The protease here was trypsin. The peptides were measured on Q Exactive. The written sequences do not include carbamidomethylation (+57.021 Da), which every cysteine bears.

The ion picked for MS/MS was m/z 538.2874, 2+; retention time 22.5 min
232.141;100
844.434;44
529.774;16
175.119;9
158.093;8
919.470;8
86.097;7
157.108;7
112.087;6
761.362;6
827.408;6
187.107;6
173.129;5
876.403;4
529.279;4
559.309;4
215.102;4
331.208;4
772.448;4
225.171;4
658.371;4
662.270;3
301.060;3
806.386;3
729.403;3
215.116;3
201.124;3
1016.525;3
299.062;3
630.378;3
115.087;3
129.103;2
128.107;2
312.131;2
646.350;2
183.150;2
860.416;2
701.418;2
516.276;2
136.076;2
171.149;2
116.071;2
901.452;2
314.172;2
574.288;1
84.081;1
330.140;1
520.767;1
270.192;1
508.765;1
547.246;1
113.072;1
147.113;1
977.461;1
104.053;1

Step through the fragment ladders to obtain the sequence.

Neutral mass 1074.560 Da (precursor m/z 538.2874, 2+).

y ions: C-terminus first, starting mass water plus a proton (19.018):
y1 175.119: +156.101 = R
y2 232.141: +57.022 = G
y 574.288: +342.147 = a gap, not read here
y 806.386: +232.098 = a gap (could be M + T, in either order)
y 919.470: +113.084 = L/I
Gap between the last y ion and the whole peptide (MH+): 156.10 = R

b-ion series, N-terminus onward, starting at 1.007 (a proton):
b2 270.192: +269.185 = a gap (could be L/I + R, in either order)
b 559.309: +289.117 = a gap, not read here
b 658.371: +99.062 = V
b 729.403: +71.032 = A
b 844.434: +115.031 = D
b 901.452: +57.018 = G
Delta mass, final b ion to full peptide (MH+ minus water): 156.10 = R

From b 559.309, y 574.288 and the neutral mass: 57.02 = G

Result: RL[232.098]GVADGR, incomplete where a mass is shown. Any L could be I.

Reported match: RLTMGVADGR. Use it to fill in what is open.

The gap of 232.098 is TM, calculated 232.088.
Total: 1074.560 Da calculated, 1074.560 Da from the precursor.

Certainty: confident, 99%
Fragment matches: 232.141 -> y2, 844.434 -> b8, 529.774 -> p-NH3(2+), 175.119 -> y1, 158.093 -> y1-NH3, 919.470 -> y9, 86.097 -> imm L/I, 157.108 -> y1-H2O, 112.087 -> imm R-NH3, 827.408 -> b8-NH3, 529.279 -> p-H2O(2+), 559.309 -> b5, 658.371 -> b6, 806.386 -> y8, 729.403 -> b7, 215.116 -> y2-NH3, 630.378 -> a6, 701.418 -> a7, 901.452 -> b9, 574.288 -> y6, 330.140 -> y3-NH3, 270.192 -> b2, 104.053 -> imm M
Probably mixed in: VTDDSIDVGR (2+, m/z 538.76): 201.124 -> b2, 331.208 -> y3, 646.350 -> y6, 876.403 -> y8, 977.461 -> y9